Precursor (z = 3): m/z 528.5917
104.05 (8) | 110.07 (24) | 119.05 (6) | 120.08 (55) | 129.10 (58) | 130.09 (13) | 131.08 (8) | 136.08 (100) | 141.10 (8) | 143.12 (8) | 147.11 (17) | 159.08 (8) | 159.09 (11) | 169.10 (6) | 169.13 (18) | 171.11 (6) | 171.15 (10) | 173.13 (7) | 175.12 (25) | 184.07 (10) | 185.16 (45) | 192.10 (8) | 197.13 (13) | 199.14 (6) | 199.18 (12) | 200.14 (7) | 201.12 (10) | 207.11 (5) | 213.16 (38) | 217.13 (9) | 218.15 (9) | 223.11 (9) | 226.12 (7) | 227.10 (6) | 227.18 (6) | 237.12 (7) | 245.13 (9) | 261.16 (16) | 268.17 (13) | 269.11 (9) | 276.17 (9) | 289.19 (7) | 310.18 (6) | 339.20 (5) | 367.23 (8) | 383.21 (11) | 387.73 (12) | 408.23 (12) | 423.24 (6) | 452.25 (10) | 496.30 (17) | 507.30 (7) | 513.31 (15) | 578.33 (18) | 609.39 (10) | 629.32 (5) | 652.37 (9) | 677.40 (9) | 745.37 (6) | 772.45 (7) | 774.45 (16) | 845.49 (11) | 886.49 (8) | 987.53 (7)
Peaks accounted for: y1 at 175.12, y3 at 383.21, y4 at 496.30, y5 at 609.39, y6 at 772.45, y7 at 886.49, y8 at 987.53, b2 at 159.08, a2 at 131.08, imm(M) at 104.05, imm(H) at 110.07, imm(Y) at 136.08
Assignment: ASYGSMTNYLLAHR - 99%
Formula: C69H106N20O21S
Calculated mass: 1582.7562 Da
Cleavages seen: 8 of 13
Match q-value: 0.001
Protein match: N-acetylglucosamine-induced protein 1 (NCU00215, U9W359)
Protein's organism: Neurospora crassa

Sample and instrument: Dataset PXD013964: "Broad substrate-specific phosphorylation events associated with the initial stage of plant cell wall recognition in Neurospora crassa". Organism(s): Neurospora crassa. Sample details: strain: FGSC 2489; genotype: wild type; medium: Vogel's salts, pre-grown on 2% sucrose; treatment: cellobiose; dose: 0.5%; time: 2 minute. Protease for the digest: trypsin. Data acquired on Q Exactive.